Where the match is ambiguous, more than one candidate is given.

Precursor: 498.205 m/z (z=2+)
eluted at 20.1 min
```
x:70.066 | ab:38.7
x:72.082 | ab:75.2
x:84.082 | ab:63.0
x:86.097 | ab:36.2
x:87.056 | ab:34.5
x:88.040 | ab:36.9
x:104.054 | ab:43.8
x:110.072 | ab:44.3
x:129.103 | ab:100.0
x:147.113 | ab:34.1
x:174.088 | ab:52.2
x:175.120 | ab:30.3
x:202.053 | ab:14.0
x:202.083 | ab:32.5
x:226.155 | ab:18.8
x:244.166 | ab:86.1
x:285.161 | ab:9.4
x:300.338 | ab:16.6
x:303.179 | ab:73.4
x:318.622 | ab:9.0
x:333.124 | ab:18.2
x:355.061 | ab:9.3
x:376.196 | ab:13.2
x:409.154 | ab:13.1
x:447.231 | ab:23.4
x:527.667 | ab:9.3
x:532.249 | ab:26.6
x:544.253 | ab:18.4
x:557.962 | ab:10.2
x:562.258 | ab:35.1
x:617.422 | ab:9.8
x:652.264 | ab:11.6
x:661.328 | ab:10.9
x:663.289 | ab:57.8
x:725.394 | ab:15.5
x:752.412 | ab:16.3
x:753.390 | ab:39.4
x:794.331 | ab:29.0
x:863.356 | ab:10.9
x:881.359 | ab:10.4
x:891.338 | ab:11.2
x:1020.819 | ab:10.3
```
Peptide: NSMMNDQR, confident
Modified residues: none
Calculated monoisotopic mass: 994.3960 Da
Intensity explained: 36%
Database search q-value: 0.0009
Protein match: Uncharacterized protein (PF3D7_0807600, C0H4S8)
Taxon: Plasmodium falciparum
Observed mass: 994.395 Da
Order taken from the database: N5-D6
Fragment ions: 175.12 y1, 303.18 y2, 532.25 y4, 663.29 y5, 794.33 y6, 881.36 y7, 202.08 b2, 333.12 b3, 863.36 y7-H2O, 87.06 a1, 174.09 a2, 88.04 imm D, 104.05 imm M

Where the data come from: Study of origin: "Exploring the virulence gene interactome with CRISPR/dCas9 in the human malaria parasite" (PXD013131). Organism(s): Plasmodium falciparum 3D7. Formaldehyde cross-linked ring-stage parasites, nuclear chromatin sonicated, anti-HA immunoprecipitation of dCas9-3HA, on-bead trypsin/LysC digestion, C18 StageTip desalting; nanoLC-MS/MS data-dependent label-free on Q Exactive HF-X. Experimental condition: strain: 3D7. The protein sample was treated with trypsin for digestion. Peptides were fragmented with HCD and the spectra were recorded on Q Exactive HF-X.